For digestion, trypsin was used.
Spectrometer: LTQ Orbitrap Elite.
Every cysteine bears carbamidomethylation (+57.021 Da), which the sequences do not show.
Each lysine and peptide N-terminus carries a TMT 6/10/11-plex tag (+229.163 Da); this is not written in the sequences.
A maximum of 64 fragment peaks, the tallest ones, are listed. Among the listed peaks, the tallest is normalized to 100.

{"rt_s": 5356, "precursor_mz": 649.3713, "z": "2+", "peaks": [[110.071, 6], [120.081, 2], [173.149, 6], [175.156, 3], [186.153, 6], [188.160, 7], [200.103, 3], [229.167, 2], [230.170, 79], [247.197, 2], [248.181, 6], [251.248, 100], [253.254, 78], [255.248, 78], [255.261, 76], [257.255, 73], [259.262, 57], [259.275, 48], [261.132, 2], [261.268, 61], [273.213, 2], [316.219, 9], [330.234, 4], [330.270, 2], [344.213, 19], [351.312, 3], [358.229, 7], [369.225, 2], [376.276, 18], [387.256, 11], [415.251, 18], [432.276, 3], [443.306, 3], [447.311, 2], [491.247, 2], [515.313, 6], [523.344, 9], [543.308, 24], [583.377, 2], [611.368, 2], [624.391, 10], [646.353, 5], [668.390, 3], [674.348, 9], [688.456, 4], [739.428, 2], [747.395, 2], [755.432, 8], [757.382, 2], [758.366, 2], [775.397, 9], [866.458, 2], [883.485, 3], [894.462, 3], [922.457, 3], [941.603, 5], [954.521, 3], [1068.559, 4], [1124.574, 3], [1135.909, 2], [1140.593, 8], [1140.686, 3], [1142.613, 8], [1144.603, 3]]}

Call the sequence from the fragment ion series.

The precursor at m/z 649.3713, charge 2+, has a neutral mass of 1296.728 Da.

From the C-terminus, the y series, with water plus one proton (19.018) as its origin:
y1 376.276: +357.258 = K(+229.16)
y2 523.344: +147.068 = F
y3 624.391: +101.047 = T
y4 755.432: +131.041 = M
y5 883.485: +128.053 = Q
y6 954.521: +71.036 = A
End of the y ladder to MH+: 343.21 = N with the terminal +229.16

b series read N-terminus first; origin at a proton (1.007):
b1 344.213: +343.206 = N with the terminal +229.16
b2 415.251: +71.038 = A
b3 543.308: +128.057 = Q
b4 674.348: +131.040 = M
b5 775.397: +101.049 = T
b6 922.457: +147.060 = F
Remainder from the last b ion to MH+ minus water: 357.27 = K(+229.16)

The peptide NAQMTFK is the match, with a theoretical mass of 1296.727 Da.

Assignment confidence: 0.99
Peak labels:
mz,ion
120.081,F immonium
230.170,cleaved tag
316.219,a1
344.213,b1
376.276,y1
387.256,a2
415.251,b2
515.313,a3
523.344,y2
543.308,b3
624.391,y3
646.353,a4
674.348,b4
755.432,y4
757.382,b5-H2O
758.366,b5-NH3
775.397,b5
866.458,y5-NH3
883.485,y5
922.457,b6
954.521,y6
Likely co-fragmented peptide: QGPVGALAK [z=2] - y2 447.311, b4 611.368, b5 668.390, y5 688.456, b6 739.428, y8 941.603